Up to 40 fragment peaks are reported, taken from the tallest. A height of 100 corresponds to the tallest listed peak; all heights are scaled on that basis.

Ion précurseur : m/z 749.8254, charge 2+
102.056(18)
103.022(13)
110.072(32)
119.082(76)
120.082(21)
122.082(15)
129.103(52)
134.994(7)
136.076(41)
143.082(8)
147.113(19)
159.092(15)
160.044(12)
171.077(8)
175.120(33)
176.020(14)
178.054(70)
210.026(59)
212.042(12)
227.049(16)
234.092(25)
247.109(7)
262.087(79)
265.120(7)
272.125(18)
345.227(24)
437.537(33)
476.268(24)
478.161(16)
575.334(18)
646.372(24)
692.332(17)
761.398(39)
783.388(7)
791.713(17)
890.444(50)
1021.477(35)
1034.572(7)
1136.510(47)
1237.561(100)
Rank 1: TC[Carbamidomethyl]TDMEDAVMGLR
Probability correct: 0.99
Alternative assignments: -
PTMs: carbamidomethylation on C2; Molecular formula: C58H99N17O23S3; Calculated mass: 1497.6262 Da; Mass error: +6.7 ppm; Intensity explained: 47%; Backbone bonds with an ion: 10 of 12
Fragment ions: 1237.561 y11 | 262.087 b2 | 890.444 y8 | 1136.510 y10 | 761.398 y7 | 1021.477 y9 | 175.120 y1 | 234.092 a2 | 345.227 y3 | 476.268 y4 | 646.372 y6 | 575.334 y5 | 102.056 Imm-E | 478.161 b4

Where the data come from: Sample species: Homo sapiens. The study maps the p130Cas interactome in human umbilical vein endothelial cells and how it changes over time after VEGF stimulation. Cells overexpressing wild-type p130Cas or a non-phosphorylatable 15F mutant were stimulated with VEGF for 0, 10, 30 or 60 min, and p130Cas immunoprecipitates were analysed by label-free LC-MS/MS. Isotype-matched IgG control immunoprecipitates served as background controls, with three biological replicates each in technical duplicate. Recorded for this sample: strain: HUVEC; material: endothelial cell lysate immunoprecipitate; treatment: VEGF; time: 10 min; extract: control IP (mouse IgG); method: nanoLC-MS/MS Q Exactive, label-free DDA. The fragments were produced by HCD.